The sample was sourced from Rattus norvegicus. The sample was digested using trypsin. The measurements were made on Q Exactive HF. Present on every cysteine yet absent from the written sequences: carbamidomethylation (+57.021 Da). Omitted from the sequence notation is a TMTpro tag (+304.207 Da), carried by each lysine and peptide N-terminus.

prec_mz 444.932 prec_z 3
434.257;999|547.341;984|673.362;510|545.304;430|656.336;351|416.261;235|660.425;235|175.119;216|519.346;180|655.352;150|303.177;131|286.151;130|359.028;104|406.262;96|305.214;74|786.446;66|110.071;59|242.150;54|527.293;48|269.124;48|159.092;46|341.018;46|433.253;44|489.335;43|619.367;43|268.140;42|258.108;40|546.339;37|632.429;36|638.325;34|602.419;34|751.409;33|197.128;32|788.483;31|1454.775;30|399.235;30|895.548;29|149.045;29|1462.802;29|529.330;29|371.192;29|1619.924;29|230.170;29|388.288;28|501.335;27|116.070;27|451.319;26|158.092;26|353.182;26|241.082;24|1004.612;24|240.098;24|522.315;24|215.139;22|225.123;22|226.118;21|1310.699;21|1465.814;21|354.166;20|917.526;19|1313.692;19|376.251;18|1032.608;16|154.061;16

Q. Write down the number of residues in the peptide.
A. Length: 8 residues.

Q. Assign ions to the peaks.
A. y1 +R = 175.119 | y2 +Q = 303.177 | y3 +I = 416.261 | y4 +E = 545.304 | y5 +Q = 673.362 | y6 +L = 786.446 | b1 +E = 434.257 | b2 +I = 547.341 | b3 +L = 660.425 | b4 +Q = 788.483 | b5 +E = 917.526 | y1-NH3 = 158.092 | y2-NH3 = 286.151 | y3-NH3 = 399.235 | y4-H2O = 527.293 | y5-H2O = 655.352 | y5-NH3 = 656.336 | b2-H2O = 529.330 | a1 = 406.262 | a2 = 519.346 | a3 = 632.429 | int(QE-H2O) = 240.098 | int(LQ) = 242.150 | int(QE) = 258.108 | int(LQE-H2O) = 353.182 | int(LQE) = 371.192 | cleaved tag = 305.214

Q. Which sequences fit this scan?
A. EILQEIQR 90%; or ELIQEIQR 10%
I/L variants: identical fragment masses.